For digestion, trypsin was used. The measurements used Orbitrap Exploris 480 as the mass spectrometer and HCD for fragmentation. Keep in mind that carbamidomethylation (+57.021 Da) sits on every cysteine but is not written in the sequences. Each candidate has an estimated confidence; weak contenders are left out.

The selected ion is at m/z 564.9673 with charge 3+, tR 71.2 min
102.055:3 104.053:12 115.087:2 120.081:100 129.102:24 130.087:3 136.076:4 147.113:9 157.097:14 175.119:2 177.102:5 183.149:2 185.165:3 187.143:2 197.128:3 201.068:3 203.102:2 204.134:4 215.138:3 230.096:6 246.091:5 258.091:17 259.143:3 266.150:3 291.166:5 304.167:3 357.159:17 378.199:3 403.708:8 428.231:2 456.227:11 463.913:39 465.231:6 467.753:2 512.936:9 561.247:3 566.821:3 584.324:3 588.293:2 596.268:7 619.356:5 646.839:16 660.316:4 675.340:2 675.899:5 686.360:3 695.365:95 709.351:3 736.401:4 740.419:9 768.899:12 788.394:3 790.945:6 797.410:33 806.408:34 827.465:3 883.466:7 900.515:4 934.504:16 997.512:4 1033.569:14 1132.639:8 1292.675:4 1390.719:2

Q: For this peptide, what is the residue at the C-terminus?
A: Lysine, written K.

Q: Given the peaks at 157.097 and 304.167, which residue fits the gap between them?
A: They sit 147.070 apart, and that matches phenylalanine (F) (residue mass 147.068).

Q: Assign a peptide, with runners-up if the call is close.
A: VGFPCVVKPLMSSSGK (confidence 0.99)

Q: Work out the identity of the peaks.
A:
m/z 120.081: immonium F
m/z 695.365: y13++
m/z 463.913: y13+++
m/z 806.408: y8+
m/z 797.410: y15++
m/z 129.102: a2+
m/z 357.159: int PCV
m/z 258.091: int PC
m/z 646.839: y12++
m/z 934.504: y9+
m/z 157.097: b2+
m/z 1033.569: y10+
m/z 104.053: immonium M
m/z 768.899: y14++
m/z 456.227: int PCVV
m/z 147.113: y1+
m/z 512.936: y14+++
m/z 1132.639: y11+
m/z 403.708: y8++
m/z 596.268: y6+
m/z 465.231: y5+
m/z 230.096: int PC-CO
m/z 291.166: y3+
m/z 204.134: y2+
m/z 660.316: b6+
m/z 1292.675: y12+
m/z 304.167: b3+
m/z 584.324: int PCVVK
m/z 709.351: y7+
m/z 378.199: y4+
m/z 130.087: y1-NH3+
m/z 788.394: y8-H2O+
m/z 566.821: y11++
m/z 561.247: b5+
m/z 686.360: y13-H2O++
m/z 467.753: y9++